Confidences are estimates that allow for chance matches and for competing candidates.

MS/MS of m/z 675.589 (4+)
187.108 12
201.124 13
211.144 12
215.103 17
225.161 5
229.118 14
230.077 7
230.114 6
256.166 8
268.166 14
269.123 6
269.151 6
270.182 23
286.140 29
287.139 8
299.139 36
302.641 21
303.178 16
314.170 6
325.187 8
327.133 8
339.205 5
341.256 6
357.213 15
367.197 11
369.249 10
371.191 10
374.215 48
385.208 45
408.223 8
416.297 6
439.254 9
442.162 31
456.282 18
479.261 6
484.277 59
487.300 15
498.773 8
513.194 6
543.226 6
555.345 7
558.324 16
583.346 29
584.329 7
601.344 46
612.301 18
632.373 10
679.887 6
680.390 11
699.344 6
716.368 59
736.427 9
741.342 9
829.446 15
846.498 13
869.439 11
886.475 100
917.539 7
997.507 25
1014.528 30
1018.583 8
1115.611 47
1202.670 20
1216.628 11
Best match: VDLGVVPLGGTADEC(+57.02)TTQGLDNLAQR
Assignment confidence: near certain, 99%
Formula: C112H187N33O42S
Monoisotopic mass: 2698.3232 Da
Backbone bonds with an ion: 13 of 25
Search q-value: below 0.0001
Precursor neutral mass: 2698.327 Da
Order taken from the database: V1-D2, L3-G4, P7-C15, Q25-R26
Labelled peaks: 187.108 [a2] | 201.124 [int. DL-CO] | 211.144 [int. PL] | 215.103 [b2] | 229.118 [int. DL] | 230.077 [int. DN] | 230.114 [int. TQ] | 256.166 [int. GVV] | 268.166 [int. PLG] | 270.182 [int. LGV] | 286.140 [int. DLG] | 303.178 [y2] | 325.187 [int. PLGG] | 357.213 [a4] | 367.197 [b4-H2O] | 369.249 [int. LGVV] | 374.215 [y3] | 385.208 [b4] | 456.282 [a5] | 484.277 [b5] | 487.300 [y4] | 583.346 [b6] | 601.344 [y5] | 699.344 [y6-NH3] | 716.368 [y6] | 829.446 [y7] | 886.475 [y8] | 997.507 [y9-NH3] | 1014.528 [y9] | 1216.628 [y11]
Likely co-fragmented peptide: YYDILGVSPTATLSEIRK [z=3] - 327.133 [b2] | 416.297 [y3] | 442.162 [b3] | 632.373 [y5] | 917.539 [y8] | 1018.583 [y9] | 1202.670 [y11]

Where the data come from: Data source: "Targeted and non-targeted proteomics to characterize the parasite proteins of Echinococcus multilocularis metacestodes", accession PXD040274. The sample was sourced from Echinococcus multilocularis. The study characterises the proteome of in vitro grown Echinococcus multilocularis metacestodes, comparing vesicle tissue, vesicle fluid and conditioned culture medium, plus vesicle fluid from infected mice, and uses targeted proteomics to follow uptake of HA-tagged antigen B subunits. Conditions of this sample: material: metacestode vesicle tissue; method: nanoLC C18, Q Exactive, data-dependent label-free. The protease used was trypsin. Precursors were fragmented using HCD.